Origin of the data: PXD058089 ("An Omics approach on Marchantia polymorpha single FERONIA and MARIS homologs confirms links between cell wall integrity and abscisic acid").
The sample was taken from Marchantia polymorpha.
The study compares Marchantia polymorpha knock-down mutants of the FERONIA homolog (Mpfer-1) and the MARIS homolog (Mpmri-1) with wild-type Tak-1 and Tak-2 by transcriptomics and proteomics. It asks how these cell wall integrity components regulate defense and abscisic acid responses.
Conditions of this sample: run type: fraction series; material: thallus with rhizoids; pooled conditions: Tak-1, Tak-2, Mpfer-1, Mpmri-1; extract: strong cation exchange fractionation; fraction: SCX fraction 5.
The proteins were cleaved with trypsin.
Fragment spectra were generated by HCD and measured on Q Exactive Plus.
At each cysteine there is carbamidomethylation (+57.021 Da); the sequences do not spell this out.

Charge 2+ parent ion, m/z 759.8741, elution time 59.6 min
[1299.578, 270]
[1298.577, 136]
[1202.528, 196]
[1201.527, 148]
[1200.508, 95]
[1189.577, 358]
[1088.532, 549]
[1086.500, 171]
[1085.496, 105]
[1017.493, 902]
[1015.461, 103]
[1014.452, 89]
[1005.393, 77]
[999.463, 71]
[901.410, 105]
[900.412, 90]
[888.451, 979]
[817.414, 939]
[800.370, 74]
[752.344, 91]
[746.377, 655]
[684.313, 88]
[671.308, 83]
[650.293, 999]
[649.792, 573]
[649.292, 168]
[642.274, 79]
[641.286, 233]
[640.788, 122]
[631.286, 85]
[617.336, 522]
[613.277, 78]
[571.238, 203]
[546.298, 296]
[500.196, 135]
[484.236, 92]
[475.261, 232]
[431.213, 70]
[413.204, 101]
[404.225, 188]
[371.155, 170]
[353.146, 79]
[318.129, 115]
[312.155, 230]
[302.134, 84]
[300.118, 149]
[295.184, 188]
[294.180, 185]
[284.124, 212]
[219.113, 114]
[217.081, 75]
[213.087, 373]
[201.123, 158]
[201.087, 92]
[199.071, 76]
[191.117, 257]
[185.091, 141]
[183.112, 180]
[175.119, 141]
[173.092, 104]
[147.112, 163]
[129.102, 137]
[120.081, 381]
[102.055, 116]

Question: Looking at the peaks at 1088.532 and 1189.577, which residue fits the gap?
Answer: Taking the difference yields 101.045, in agreement with threonine (T), residue mass 101.048.

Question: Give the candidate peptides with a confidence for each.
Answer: LSETAEAAEAAASAAR (99%)

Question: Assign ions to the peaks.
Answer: 175.119 y1, 404.225 y4, 475.261 y5, 546.298 y6, 617.336 y7, 746.377 y8, 817.414 y9, 888.451 y10, 1017.493 y11, 1088.532 y12, 1189.577 y13, 201.123 b2, 431.213 b4, 631.286 b6, 183.112 b2-H2O, 312.155 b3-H2O, 413.204 b4-H2O, 484.236 b5-H2O, 613.277 b6-H2O, 684.313 b7-H2O, 173.092 TA internal, 199.071 SE-H2O internal, 201.087 AE internal, 217.081 SE internal, 284.124 ETA-H2O internal, 300.118 SET-H2O internal, 302.134 ETA internal, 318.129 SET internal, 102.055 imm E